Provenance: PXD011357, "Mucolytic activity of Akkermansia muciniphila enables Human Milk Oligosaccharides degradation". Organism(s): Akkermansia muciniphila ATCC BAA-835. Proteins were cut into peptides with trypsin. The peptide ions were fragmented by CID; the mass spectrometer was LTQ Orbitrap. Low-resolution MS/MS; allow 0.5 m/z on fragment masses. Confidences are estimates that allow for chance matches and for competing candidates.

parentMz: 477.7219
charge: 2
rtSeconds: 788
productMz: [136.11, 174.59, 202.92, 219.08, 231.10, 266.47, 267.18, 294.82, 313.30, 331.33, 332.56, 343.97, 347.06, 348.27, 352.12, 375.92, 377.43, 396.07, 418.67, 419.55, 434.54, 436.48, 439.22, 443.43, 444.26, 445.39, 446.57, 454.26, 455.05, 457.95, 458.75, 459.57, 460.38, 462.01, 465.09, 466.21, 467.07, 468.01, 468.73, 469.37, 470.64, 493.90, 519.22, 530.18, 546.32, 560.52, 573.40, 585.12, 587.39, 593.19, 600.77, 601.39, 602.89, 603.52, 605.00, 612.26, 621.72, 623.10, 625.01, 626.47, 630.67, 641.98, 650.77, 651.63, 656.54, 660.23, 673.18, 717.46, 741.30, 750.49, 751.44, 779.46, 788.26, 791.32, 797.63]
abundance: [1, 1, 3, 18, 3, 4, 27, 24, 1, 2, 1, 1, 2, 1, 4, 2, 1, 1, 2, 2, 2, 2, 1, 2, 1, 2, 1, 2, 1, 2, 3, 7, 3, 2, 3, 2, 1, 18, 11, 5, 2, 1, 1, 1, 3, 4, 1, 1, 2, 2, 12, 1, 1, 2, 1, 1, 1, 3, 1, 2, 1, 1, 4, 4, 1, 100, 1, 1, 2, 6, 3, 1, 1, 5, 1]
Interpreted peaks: 267.18 [a2], 294.82 [b2], 352.12 [b3], 468.73 [p-H2O 2+], 546.32 [y5], 660.23 [y7]
Call: YMGGGDNIK
Estimated probability: 98%
Other candidates: none
PTMs: none; Theoretical neutral mass: 953.4277 Da; Mass error: +1.7 ppm; Explained intensity: 48%; Bonds covered: 3 of 8; Protein match: site-specific DNA-methyltransferase (adenine-specific) (Amuc_1915, B2UNL2); Protein positions: 234-242; Taxon: Akkermansia muciniphila; Residues whose order the peaks leave open: Y1-M2, G5-K9